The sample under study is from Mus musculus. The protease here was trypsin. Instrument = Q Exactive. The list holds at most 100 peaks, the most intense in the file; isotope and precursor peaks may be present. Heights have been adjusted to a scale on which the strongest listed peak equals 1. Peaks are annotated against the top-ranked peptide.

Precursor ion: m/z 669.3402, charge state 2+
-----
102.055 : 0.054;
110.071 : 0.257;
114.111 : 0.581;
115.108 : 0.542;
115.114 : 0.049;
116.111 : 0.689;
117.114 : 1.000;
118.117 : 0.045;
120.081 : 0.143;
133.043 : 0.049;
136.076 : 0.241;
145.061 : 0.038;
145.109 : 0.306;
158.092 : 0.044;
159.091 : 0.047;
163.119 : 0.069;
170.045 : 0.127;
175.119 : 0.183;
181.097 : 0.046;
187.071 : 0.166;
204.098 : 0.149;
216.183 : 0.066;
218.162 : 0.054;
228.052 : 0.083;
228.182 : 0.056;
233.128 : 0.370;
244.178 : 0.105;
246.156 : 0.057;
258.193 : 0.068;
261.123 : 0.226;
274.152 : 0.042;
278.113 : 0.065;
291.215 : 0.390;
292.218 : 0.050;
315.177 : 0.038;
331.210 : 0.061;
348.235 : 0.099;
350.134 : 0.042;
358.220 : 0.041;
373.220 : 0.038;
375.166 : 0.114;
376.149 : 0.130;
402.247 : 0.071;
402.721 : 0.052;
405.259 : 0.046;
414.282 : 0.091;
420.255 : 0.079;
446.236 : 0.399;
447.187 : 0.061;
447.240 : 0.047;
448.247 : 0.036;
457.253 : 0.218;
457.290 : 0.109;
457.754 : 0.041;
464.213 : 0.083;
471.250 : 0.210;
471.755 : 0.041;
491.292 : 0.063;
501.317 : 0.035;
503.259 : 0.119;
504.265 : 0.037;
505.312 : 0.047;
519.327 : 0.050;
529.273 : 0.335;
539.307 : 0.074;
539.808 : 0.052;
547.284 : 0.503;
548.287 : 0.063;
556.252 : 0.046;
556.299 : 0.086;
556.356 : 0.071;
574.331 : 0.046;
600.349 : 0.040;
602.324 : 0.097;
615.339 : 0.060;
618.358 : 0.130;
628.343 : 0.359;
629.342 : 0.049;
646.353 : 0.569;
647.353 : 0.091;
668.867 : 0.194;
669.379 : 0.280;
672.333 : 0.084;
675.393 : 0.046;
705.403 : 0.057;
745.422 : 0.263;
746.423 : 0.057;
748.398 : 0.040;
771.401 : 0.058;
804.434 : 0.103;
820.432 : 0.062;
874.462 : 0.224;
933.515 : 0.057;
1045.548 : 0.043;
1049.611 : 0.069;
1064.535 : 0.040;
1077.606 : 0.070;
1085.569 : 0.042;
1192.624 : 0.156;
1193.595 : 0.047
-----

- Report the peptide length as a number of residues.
  A total of 11 residues.

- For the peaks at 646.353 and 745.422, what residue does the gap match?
  The residue matching the gap of 99.069 is valine (V), residue mass 99.068.

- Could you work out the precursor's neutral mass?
  Computed: 1336.666 Da. Method: (m/z − 1.00728) × 2.

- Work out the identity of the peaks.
  204.098	y2
464.213	y4
244.178	b1
331.210	b2
446.236	b3
547.284	b4
646.353	b5
745.422	b6
874.462	b7
187.071	y2-NH3
350.134	y3-NH3
447.187	y4-NH3
529.273	b4-H2O
628.343	b5-H2O
216.183	a1
618.358	a5
375.166	internal PYN
102.055	imm. E
136.076	imm. Y
145.109	intact tag
114.111	reporter ion
115.108	reporter ion
115.114	reporter ion
116.111	reporter ion
117.114	reporter ion
118.117	reporter ion 13C
447.240	b3 13C
548.287	b4 13C
629.342	b5-H2O 13C
647.353	b5 13C
746.423	b6 13C

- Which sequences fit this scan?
  (itraq4)-VSDTVVEPYNA
Estimated confidence: firm

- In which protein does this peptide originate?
  Tubulin beta-3 chain (Tubb3, Q9ERD7), residues 175 to 185 (other genes whose proteins hold it: 7).

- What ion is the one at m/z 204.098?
  The peak at m/z 204.098 is assigned to y2, which represents the last 2 residues (NA), charge 1+.